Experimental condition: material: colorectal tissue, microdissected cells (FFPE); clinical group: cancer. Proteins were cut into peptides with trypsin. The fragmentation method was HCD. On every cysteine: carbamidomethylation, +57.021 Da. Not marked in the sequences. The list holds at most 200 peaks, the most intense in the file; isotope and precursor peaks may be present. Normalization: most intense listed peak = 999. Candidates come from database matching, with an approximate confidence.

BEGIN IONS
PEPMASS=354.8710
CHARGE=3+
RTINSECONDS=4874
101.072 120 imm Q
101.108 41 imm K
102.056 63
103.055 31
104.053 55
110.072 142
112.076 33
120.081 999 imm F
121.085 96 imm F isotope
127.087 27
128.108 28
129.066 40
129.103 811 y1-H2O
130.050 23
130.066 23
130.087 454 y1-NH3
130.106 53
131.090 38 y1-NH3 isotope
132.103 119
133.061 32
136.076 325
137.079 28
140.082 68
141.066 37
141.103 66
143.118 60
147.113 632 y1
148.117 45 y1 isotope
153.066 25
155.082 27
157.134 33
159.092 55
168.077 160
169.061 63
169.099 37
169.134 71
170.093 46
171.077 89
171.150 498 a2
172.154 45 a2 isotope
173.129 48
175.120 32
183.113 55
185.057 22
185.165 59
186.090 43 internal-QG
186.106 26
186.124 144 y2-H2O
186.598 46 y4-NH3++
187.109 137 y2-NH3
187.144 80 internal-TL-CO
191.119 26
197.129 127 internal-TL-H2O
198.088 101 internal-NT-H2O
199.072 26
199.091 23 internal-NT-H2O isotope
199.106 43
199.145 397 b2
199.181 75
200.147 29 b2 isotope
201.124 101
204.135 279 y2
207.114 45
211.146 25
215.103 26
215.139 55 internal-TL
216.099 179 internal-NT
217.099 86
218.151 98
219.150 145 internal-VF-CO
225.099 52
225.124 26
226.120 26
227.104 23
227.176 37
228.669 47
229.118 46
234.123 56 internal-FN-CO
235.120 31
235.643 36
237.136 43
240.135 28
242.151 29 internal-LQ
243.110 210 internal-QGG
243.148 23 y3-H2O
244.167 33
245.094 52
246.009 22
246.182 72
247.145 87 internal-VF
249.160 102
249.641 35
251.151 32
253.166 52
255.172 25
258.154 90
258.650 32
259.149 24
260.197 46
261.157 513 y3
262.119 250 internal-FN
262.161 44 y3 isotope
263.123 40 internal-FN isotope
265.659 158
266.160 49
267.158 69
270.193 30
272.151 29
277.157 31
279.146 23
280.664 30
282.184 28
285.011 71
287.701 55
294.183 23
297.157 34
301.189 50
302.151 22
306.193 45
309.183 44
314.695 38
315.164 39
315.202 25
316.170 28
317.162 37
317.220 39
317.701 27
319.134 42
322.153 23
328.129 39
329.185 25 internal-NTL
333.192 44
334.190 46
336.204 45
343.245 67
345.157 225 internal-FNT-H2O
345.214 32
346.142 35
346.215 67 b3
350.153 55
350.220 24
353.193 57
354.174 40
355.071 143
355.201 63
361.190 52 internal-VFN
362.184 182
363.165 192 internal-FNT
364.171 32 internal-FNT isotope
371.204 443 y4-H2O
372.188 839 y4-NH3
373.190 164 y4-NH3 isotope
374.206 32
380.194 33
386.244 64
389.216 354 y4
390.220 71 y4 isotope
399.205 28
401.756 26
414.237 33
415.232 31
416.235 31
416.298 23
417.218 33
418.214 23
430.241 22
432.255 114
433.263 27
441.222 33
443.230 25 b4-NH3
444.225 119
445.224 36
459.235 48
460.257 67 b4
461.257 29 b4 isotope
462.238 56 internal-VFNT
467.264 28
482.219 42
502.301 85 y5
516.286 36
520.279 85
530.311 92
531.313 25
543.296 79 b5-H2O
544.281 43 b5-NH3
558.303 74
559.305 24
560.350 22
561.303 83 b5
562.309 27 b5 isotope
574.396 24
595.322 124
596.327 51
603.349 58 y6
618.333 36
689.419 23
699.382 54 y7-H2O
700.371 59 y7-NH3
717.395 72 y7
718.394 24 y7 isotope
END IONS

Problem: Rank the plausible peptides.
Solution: VVFNTLQGGK
Chance of being right: 0.99
Other candidates: none

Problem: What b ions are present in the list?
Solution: b2, b3, b4 and b5.

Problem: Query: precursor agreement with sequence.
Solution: m/z calculated: 354.8696. Resulting error: +4.0 ppm.

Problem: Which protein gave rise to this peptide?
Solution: Galectin-4 (LGALS4, P56470), residues 74 to 83.

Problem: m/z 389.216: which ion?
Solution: m/z 389.216 is labelled y4, which refers to the last 4 residues (QGGK), charge 1+.